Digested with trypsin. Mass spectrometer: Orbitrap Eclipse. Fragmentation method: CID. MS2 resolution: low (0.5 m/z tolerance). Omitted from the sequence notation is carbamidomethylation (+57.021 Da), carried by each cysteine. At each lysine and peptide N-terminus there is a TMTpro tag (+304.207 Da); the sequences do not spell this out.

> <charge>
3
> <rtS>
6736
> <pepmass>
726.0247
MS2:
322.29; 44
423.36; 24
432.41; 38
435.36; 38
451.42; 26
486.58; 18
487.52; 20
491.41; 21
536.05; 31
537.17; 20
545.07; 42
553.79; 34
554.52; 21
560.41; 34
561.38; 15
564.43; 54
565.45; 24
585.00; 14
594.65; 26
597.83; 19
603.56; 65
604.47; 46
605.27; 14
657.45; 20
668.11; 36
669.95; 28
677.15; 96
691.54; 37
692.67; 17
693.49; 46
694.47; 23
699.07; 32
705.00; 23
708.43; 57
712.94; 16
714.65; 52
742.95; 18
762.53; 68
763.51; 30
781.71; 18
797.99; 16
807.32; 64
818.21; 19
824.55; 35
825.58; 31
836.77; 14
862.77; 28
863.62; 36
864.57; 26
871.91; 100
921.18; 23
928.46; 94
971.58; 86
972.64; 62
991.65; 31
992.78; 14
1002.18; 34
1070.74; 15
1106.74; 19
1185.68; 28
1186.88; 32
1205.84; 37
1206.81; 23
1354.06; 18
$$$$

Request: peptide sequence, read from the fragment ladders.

Since the precursor at m/z 726.0247 has charge 3+, its neutral mass is 2175.052 Da.

y series read C-terminus first; origin at water plus a proton (19.018):
y2 322.29: +303.27 = a gap consistent with F + R, or M(+15.99) + R
y3 435.36: +113.07 = L/I
y4 564.43: +129.07 = E
y5 693.49: +129.06 = E
y6 824.55: +131.06 = M
y7 971.58: +147.03 = tentatively F, or M(+15.99)
y8 1070.74: +99.16 = V
y9 1185.68: +114.94 = D
Delta (MH+ - last y): 990.38 = a gap of unknown composition

b series (read from the N-terminus; start 1.007, a proton):
b 491.41: +490.40 = a gap consistent with W, or A + D, or E + G, or S + V, after taking off the terminal +304.21
b 691.54: +200.13 = a gap consistent with A + E, or L/I + S, or T + V
b 762.53: +70.99 = A
b 863.62: +101.09 = T
b 991.65: +128.03 = Q
b 1106.74: +115.09 = D
b 1205.84: +99.10 = V

The steps fix <gap 490.40><gap 200.13>ATQDV<gap 147.03>MEEL<gap 303.27>, where a mass stands for residues that they leave open. Mass does not tell L from I, so L stands for either.

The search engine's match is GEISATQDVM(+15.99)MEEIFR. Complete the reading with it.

Gap 490.40 -> (+304.21)-GE (490.271)
Gap 200.13 -> IS (200.116)
Gap 147.03 -> M(+15.99) (147.035)
Gap 303.27 -> FR (303.170)
Its calculated mass is 2175.051 Da, and the precursor gives 2175.052.

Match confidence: 0.98
Labelled peaks:
  322.29 y2
  435.36 y3
  486.58 y7++
  491.41 b2
  536.05 y8++
  545.07 b8-H2O++
  553.79 b8++
  564.43 y4
  565.45 y4 13C
  594.65 b9-H2O++
  603.56 b9++
  657.45 y10++
  668.11 b10-H2O++
  677.15 b10++
  691.54 b4
  692.67 b4 13C
  693.49 y5
  694.47 y5 13C
  762.53 b5
  763.51 b5 13C
  797.99 b12-H2O++
  807.32 b12++
  824.55 y6
  863.62 b6
  971.58 y7
  972.64 y7 13C
  991.65 b7
  992.78 b7 13C
  1070.74 y8
  1106.74 b8
  1185.68 y9
  1205.84 b9
  1206.81 b9 13C